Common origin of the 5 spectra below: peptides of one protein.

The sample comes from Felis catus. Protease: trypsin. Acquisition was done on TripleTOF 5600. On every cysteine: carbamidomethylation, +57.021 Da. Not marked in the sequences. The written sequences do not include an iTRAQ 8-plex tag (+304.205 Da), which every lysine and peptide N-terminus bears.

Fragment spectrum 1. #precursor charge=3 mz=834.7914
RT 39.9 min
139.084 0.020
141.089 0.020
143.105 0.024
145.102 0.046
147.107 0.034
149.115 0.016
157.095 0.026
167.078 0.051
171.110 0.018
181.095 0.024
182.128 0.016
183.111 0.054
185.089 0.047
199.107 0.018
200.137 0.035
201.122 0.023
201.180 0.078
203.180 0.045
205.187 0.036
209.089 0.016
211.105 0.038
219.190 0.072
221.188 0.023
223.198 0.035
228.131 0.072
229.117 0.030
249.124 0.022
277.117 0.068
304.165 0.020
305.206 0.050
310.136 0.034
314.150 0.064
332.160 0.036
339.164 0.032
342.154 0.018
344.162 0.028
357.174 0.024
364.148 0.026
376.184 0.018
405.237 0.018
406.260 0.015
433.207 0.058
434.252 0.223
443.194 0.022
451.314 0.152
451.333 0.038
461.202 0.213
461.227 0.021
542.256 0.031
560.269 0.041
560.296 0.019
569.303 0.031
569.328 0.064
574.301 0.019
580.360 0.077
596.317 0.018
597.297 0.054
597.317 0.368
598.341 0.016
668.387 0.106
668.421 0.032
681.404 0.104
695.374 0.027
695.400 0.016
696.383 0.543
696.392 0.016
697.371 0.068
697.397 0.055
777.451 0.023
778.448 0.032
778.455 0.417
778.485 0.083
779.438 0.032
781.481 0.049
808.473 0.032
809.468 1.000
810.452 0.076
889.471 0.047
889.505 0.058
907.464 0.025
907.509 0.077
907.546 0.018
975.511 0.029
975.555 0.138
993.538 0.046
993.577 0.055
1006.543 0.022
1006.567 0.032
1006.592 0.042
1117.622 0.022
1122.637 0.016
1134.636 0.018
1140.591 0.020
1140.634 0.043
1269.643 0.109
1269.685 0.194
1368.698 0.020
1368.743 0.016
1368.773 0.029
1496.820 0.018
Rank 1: EYVLPSFEVQVEPTEK
Conf.: secure
Competing matches: none
Marked peaks:
b4: 809.468
b3: 696.383
y4: 778.455
b2: 597.317
b1: 434.252
int PSFE: 461.202
b8: 1269.685
y1: 451.314
b6-H2O: 975.555
a3: 668.387
y3: 681.404
y5: 907.509
y2: 580.360
int FE: 277.117
int PSF-H2O: 314.150
a2: 569.328
y5-H2O: 889.505
b6: 993.538
b7: 1140.634
int PSFEV: 560.269
int PSF: 332.160
int EVQ-H2O: 339.164
y6: 1006.567
int EV: 229.117
int SFE: 364.148
int PT-H2O: 181.095
int EVQ: 357.174
int EV-CO: 201.122
int FE-CO: 249.124
y7-NH3: 1117.622
int PT-CO: 171.110
int PT: 199.107
y7: 1134.636
int FEV: 376.184
b10: 1496.820
b9: 1368.743
a1: 406.260

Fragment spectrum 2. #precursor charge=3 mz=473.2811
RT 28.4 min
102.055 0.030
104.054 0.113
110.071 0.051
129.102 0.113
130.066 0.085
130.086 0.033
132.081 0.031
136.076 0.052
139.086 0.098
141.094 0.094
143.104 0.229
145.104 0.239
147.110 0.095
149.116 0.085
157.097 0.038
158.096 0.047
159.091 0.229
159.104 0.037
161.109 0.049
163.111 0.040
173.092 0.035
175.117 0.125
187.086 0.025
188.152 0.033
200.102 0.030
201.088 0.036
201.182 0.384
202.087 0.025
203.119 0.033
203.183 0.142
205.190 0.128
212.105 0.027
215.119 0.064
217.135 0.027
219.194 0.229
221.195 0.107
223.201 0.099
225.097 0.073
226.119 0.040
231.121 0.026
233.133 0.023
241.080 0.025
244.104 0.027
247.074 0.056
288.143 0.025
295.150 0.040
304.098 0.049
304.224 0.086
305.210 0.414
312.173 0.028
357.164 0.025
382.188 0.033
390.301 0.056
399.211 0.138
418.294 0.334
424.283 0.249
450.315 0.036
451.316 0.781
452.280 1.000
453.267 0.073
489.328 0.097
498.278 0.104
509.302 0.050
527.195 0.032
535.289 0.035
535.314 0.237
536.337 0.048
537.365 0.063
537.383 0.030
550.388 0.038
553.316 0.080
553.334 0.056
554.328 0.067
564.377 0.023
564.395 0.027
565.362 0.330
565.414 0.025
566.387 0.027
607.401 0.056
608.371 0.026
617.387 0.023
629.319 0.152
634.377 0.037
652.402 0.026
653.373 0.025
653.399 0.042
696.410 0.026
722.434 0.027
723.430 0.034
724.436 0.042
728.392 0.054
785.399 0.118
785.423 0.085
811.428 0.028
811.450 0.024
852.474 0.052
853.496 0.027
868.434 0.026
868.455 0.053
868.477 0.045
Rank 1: FIMDGVK
Conf.: secure
Competing matches: none
Marked peaks:
b1: 452.280
y1: 451.316
intact tag: 305.210
b2: 565.362
a1: 424.283
imm M: 104.054
a2: 537.365
y3: 607.401
b5: 868.455
int MDG: 304.098
y2: 550.388
b4: 811.428
y4: 722.434
b3: 696.410

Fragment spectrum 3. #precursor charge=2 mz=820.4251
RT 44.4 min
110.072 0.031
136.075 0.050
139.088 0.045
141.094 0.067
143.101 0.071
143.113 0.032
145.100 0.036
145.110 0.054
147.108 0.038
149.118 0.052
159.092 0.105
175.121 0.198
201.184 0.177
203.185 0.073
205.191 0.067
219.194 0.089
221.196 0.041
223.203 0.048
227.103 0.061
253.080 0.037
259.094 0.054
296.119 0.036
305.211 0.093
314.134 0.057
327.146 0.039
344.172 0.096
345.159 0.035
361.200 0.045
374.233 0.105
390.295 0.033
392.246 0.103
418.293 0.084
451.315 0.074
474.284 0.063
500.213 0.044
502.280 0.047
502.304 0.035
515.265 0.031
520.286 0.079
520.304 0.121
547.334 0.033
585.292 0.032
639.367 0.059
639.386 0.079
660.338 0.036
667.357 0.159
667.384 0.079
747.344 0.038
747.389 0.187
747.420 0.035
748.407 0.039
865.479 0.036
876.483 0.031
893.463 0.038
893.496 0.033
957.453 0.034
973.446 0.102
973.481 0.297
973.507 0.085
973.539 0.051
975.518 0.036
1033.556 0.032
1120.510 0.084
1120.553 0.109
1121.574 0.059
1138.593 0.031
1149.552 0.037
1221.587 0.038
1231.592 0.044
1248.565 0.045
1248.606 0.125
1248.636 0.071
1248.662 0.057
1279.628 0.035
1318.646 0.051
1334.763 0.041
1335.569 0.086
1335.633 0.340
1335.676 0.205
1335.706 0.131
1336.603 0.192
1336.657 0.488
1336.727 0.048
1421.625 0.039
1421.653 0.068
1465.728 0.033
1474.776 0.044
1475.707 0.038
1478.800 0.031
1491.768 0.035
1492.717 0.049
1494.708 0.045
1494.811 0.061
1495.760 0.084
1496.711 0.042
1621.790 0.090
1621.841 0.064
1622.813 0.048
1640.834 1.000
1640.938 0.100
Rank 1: SQFPESWLWR
Conf.: secure
Competing matches: none
Marked peaks:
y7: 973.481
y1: 175.121
y5: 747.389
y9: 1248.606
b2: 520.304
y8: 1120.553
imm W: 159.092
b1: 392.246
y2-NH3: 344.172
intact tag: 305.211
a3: 639.386
b3: 667.384
y3: 474.284
int PES: 314.134
y2: 361.200
int PESW: 500.213
y9-NH3: 1231.592
b5: 893.463
b7-NH3: 1149.552
b9: 1465.728

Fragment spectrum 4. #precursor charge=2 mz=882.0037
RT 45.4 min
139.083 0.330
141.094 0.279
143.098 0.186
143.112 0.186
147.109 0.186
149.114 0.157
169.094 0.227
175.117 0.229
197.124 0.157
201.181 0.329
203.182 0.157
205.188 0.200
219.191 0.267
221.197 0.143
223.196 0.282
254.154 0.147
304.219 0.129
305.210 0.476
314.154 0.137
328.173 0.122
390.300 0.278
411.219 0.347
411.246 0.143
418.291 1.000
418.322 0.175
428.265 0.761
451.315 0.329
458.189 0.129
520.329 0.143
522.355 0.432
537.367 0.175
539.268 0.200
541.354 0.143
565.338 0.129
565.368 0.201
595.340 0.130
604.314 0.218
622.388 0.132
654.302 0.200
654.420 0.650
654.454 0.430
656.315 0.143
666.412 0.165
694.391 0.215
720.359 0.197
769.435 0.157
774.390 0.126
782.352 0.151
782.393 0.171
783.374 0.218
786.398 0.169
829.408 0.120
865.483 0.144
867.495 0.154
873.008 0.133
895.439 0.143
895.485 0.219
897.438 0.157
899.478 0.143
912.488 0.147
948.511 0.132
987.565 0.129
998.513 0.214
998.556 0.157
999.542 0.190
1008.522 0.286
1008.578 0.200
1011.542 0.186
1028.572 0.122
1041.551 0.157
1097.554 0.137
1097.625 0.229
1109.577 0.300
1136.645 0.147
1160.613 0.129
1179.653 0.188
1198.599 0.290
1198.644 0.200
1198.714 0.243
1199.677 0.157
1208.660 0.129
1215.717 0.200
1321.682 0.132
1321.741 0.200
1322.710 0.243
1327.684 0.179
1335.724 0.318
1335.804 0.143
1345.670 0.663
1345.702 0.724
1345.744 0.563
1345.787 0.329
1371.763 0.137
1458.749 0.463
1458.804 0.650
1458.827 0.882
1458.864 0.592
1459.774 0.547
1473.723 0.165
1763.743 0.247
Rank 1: IFTVDNDLLPVGR
Conf.: secure
Competing matches: none
Marked peaks:
b1: 418.291
y4: 428.265
y12: 1345.702
y6: 654.420
intact tag: 305.210
b9: 1335.724
b7: 1109.577
a1: 390.300
y1: 175.117
y9: 998.513
b2: 565.368
y11: 1198.644
y12-H2O: 1327.684
a2: 537.367
b3: 666.412
y8-H2O: 865.483
y5: 541.354
precursor-H2O++: 873.008
int DNDL: 458.189

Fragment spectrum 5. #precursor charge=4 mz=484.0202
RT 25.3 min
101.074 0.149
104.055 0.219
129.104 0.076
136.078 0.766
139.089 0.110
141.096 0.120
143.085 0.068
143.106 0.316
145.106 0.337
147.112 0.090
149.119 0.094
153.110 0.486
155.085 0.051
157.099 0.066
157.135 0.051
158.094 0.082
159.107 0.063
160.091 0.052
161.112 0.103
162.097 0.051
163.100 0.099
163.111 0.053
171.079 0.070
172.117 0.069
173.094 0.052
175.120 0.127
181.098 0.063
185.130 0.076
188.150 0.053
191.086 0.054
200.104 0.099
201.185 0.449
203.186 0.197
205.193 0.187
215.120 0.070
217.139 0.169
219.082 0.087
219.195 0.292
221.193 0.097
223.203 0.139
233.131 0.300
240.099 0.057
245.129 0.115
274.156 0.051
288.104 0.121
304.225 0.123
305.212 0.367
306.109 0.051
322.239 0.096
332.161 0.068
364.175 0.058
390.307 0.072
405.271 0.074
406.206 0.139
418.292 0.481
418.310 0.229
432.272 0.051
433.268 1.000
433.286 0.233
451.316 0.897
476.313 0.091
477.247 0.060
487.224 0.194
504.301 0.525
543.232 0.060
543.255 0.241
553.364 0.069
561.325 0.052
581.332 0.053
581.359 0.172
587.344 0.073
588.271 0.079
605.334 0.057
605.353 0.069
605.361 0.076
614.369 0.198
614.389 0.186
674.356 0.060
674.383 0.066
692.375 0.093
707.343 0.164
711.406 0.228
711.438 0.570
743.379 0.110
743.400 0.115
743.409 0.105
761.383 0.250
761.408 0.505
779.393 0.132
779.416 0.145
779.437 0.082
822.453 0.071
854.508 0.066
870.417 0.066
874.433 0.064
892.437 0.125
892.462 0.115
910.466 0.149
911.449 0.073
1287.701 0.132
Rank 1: QATSSMLAQPYK
Conf.: secure
Competing matches: none
Marked peaks:
b1: 433.268
y1: 451.316
imm Y: 136.078
y3: 711.438
b2: 504.301
b5-H2O: 761.408
intact tag: 305.212
imm M: 104.055
y2: 614.389
b6: 910.466
b5: 779.416
b6-H2O: 892.462
b4: 692.375
a2: 476.313
a1: 405.271
b3-H2O: 587.344
y4-NH3: 822.453
b3: 605.353
int SML: 332.161
b4-H2O: 674.383
int SSM: 306.109

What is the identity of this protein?
Complement C3 (C3, A0ABI8ASK7).